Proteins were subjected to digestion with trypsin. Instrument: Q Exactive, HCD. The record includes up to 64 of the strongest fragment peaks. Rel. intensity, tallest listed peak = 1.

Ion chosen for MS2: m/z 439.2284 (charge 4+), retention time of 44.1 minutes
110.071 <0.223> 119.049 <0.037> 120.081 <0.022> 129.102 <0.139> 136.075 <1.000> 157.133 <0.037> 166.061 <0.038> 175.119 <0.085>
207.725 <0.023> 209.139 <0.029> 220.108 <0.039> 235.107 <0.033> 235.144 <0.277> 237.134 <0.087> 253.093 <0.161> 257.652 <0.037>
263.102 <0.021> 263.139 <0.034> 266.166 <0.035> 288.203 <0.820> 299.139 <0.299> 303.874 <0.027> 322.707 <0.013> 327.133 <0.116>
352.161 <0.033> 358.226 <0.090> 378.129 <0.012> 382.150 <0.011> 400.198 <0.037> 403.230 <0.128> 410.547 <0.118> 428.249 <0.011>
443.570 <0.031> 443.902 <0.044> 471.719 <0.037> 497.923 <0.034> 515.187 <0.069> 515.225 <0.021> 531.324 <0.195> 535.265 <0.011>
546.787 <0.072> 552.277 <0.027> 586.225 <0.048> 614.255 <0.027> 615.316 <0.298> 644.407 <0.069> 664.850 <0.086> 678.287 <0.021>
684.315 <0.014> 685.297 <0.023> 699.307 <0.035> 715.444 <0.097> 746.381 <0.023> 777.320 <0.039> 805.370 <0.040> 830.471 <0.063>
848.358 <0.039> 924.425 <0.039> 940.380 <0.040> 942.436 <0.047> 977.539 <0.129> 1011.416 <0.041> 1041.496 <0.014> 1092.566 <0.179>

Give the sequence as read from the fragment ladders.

In neutral form, the 4+ precursor at m/z 439.2284 has a mass of 1752.884 Da.

y ladder from the C-terminus, baseline water + proton = 19.018:
y1 175.119: +156.101 = R
y2 288.203: +113.084 = L/I
y3 403.230: +115.027 = D
y4 531.324: +128.094 = K
y5 644.407: +113.083 = L/I
y6 715.444: +71.037 = A
y7 830.471: +115.027 = D
y8 977.539: +147.068 = F
y9 1092.566: +115.027 = D
Delta (MH+ - last y): 661.33 = a gap, not read here

From the N-terminus, the b series, with one proton (1.007) as its origin:
b2 263.139: +262.132 = perhaps V + Y (order unknown)
b(n) 924.425: +661.286 = a gap, not read here

Joining the ladders at b 263.139 and y 1092.566: 399.19 = a gap, not read here

What the steps support is (262.132 Da)(399.19 Da)DFDALKDLR; they leave the rest open. Leu and Ile weigh the same, so both are written L.

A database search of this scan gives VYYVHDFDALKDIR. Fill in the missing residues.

262.132 Da is VY, whose residues add up to 262.132.
399.19 Da is YVH, whose residues add up to 399.191.
Peptide mass: 1752.884 Da (calculated).

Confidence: 0.99
Fragment assignments: 110.071 imm H, 120.081 imm F, 136.075 imm Y, 175.119 y1, 209.139 VH-CO internal, 235.107 DF-CO internal, 235.144 a2, 237.134 VH internal, 253.093 HD internal, 257.652 y4-NH3^2, 263.102 DF internal, 263.139 b2, 266.166 y4^2, 288.203 y2, 299.139 YY-CO internal, 322.707 y5^2, 327.133 YY internal, 352.161 VHD internal, 358.226 y6^2, 378.129 DFD internal, 400.198 YVH internal, 403.230 y3, 410.547 y10^3, 428.249 DALK internal, 443.570 y11^3, 443.902 y11^3 13C, 497.923 y12^3, 515.187 HDFD internal, 515.225 YVHD internal, 531.324 y4, 546.787 y9^2, 552.277 y13^3, 615.316 y10^2, 644.407 y5, 664.850 y11^2, 715.444 y6, 746.381 y12^2, 830.471 y7, 924.425 b7, 977.539 y8, 1092.566 y9